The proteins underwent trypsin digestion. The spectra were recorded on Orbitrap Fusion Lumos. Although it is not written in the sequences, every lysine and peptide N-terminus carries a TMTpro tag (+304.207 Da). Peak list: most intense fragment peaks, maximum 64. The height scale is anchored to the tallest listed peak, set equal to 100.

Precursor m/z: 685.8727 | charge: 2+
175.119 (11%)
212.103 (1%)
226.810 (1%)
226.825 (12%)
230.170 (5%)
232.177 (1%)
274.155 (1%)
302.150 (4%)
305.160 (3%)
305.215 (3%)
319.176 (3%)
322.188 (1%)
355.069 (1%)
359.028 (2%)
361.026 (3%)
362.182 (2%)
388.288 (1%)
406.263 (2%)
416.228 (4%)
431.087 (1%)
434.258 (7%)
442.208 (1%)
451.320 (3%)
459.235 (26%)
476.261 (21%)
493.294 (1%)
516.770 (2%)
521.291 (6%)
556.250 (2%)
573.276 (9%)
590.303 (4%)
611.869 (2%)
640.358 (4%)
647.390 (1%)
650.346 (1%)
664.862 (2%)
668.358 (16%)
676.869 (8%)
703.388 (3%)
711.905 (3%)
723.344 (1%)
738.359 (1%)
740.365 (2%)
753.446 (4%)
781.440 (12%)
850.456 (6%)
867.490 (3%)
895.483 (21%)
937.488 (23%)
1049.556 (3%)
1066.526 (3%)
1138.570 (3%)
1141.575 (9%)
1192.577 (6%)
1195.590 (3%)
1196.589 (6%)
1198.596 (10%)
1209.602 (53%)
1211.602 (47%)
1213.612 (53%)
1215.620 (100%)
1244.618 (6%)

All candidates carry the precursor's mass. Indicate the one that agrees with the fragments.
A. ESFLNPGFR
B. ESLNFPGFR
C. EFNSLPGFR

Answer A: ESFLNPGFR. Compare the matched b and y ions: 13 for A, 9 for B and 7 for C.

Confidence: secure, 99%
Ions assigned:
y4-NH3: 459.24
y8: 937.49
b5: 895.48
y4: 476.26
b3: 668.36
b4: 781.44
y1: 175.12
y5-NH3: 573.28
p-H2O++: 676.87
b1: 434.26
y7: 850.46
b2: 521.29
int PGF: 302.15
y5: 590.30
a3: 640.36
a4: 753.45
b7: 1049.56
y2-NH3: 305.16
whole tag: 305.22
a5: 867.49
y6: 703.39
y3-NH3: 362.18
a1: 406.26
b3-H2O: 650.35
y2: 322.19
a2: 493.29